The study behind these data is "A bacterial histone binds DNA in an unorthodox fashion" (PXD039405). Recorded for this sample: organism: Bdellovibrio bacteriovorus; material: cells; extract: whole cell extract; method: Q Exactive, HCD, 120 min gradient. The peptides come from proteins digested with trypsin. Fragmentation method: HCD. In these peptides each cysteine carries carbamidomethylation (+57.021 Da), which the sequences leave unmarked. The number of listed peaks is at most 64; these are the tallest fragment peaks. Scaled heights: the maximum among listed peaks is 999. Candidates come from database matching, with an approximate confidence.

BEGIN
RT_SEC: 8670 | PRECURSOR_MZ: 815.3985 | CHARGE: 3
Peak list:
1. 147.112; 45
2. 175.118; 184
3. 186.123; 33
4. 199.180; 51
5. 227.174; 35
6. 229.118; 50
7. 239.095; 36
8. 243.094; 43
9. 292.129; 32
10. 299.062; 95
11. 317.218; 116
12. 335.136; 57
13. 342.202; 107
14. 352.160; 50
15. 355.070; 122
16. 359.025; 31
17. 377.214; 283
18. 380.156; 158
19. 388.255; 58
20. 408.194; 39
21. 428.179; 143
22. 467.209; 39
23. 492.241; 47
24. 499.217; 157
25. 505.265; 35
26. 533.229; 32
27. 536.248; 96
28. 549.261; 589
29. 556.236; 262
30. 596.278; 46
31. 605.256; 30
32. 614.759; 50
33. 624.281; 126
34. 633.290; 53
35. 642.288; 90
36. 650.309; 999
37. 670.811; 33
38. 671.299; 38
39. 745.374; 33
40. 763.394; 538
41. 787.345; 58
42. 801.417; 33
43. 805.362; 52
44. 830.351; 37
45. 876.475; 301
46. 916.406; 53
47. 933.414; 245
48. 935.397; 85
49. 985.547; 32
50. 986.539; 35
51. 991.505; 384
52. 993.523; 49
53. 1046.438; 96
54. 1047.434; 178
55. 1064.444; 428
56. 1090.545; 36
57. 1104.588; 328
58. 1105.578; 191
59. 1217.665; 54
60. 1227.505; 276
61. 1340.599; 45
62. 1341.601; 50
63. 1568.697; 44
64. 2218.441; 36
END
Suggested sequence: EPGNPFYQMYILDLITGDTTR
Estimated confidence: high
PTMs: none; Formula: C110H166N26O35S; Calculated monoisotopic mass: 2443.1730 Da; Precursor mass error: +0.3 ppm; Intensity explained: 75%; Bonds covered: 14 of 20; Protein: Component of the Tol biopolymer transport system (Bd2053, Q6MLF8); Location: 83-103; Protein's organism: Bdellovibrio bacteriovorus
Ions assigned: y1 at 175.118 | internal-IL-CO at 199.180 | internal-IL at 227.174 | internal-LD at 229.118 | internal-YQ at 292.129 | internal-ILD at 342.202 | y3 at 377.214 | b4-H2O at 380.156 | internal-PFY at 408.194 | y4 at 492.241 | internal-YILD at 505.265 | internal-PFYQ at 536.248 | y5 at 549.261 | b6-H2O at 624.281 | y6-NH3 at 633.290 | b6 at 642.288 | y6 at 650.309 | y7-H2O at 745.374 | y7 at 763.394 | b7-H2O at 787.345 | b7 at 805.362 | internal-PFYQMY at 830.351 | y8 at 876.475 | b8 at 933.414 | y9 at 991.505 | b9-H2O at 1046.438 | b9-NH3 at 1047.434 | b9 at 1064.444 | y10 at 1104.588 | y11 at 1217.665 | b10 at 1227.505 | b11 at 1340.599 | b11 13C at 1341.601 | b13 at 1568.697